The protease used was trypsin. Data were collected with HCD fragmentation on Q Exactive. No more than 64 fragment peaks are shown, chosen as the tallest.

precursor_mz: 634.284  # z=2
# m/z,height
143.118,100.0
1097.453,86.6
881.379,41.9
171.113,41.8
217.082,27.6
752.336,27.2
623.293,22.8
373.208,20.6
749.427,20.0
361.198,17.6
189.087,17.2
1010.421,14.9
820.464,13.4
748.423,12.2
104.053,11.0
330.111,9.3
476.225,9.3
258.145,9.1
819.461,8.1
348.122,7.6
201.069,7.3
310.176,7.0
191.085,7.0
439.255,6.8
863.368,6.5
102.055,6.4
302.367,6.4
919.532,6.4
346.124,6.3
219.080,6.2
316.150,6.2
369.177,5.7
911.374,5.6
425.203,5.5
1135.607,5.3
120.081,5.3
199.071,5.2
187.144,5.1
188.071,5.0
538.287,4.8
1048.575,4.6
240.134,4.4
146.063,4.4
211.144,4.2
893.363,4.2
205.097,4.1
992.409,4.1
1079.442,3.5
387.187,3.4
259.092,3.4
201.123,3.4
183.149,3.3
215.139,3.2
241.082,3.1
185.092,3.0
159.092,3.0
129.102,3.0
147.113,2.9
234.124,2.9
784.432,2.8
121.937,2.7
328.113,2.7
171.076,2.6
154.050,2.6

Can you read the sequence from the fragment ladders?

Taking the precursor at m/z 634.284 with its charge of 2+, we get a neutral mass of 1266.553 Da.

Take water plus a proton (19.018) as the start and read the y series from the C-terminus:
y1 205.097: +186.079 = W
y2 361.198: +156.101 = R
y3 476.225: +115.027 = D
y4 623.293: +147.068 = F
y5 752.336: +129.043 = E
y6 881.379: +129.043 = E
y7 1010.421: +129.042 = E
y8 1097.453: +87.032 = S
From the end of the y ladder to the whole peptide (MH+): 170.11 = maybe A + V, or G + L/I; order not shown

Beginning at a proton (1.007), read the b ions from the N-terminus:
b2 171.113: +170.106 = maybe A + V, or G + L/I; order not shown
b3 258.145: +87.032 = S
b4 387.187: +129.042 = E

Putting the steps together: <170.106>SEEEFDRW. This is not a full sequence.

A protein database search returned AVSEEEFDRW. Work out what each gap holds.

170.106: AV, 170.106 by calculation
Calculated mass 1266.552 Da; observed 1266.553 Da.

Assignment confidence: firm
Annotation:
102.055: immonium E
120.081: immonium F
143.118: a2
159.092: immonium W
171.113: b2
189.087: int SE-CO
199.071: int SE-H2O
205.097: y1
217.082: int SE
240.134: b3-H2O
241.082: int EE-H2O
258.145: b3
259.092: int EE
316.150: int VSE
328.113: int SEE-H2O
346.124: int SEE
361.198: y2
369.177: b4-H2O
387.187: b4
476.225: y3
623.293: y4
752.336: y5
863.368: y6-H2O
881.379: y6
992.409: y7-H2O
1010.421: y7
1079.442: y8-H2O
1097.453: y8